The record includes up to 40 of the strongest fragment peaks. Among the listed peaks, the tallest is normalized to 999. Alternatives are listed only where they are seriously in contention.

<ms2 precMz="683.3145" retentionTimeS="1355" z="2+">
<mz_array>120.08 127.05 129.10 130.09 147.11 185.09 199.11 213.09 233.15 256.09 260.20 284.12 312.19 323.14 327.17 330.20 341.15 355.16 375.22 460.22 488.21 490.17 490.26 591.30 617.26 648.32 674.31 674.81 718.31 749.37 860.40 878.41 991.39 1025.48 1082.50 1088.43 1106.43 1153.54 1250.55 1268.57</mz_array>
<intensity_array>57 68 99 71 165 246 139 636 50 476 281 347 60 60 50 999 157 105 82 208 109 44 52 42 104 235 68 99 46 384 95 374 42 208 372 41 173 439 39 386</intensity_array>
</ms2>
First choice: PDAGFETGTDDLK - 0.99
Mods: none | Precursor mass error: +3.6 ppm | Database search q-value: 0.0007 | Neutral mass: 1364.614 Da | Specificity: one end was not made by the enzyme
Explained peaks:
120.08 imm. F
129.10 y1-H2O+
130.09 y1-NH3+
147.11 y1+
185.09 a2+
213.09 b2+
260.20 y2+
284.12 b3+
323.14 b4-H2O+
341.15 b4+
375.22 y3+
460.22 a5+
488.21 b5+
490.26 y4+
591.30 y5+
617.26 b6+
648.32 y6+
674.31 precursor-H2O++
674.81 precursor-H2O++ isotope
718.31 b7+
749.37 y7+
860.40 y8-H2O+
878.41 y8+
1025.48 y9+
1082.50 y10+
1088.43 b11-H2O+
1106.43 b11+
1153.54 y11+
1250.55 y12-H2O+
1268.57 y12+

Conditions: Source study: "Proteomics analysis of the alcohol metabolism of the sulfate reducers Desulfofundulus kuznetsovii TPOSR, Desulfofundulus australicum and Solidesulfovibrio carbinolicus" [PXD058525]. Sample details: organism: Desulfofundulus kuznetsovii; strain: TPOSR; material: cells; genotype: wild type; treatment: electron donor: butanol; dose: 5 mM; medium: sulfate basal medium with cobalt and vitamin B12; time: mid-exponential phase; setting: 55 °C. Peptides were generated by digestion with trypsin. Fragmentation was carried out by HCD, with Orbitrap Exploris 480 as the instrument.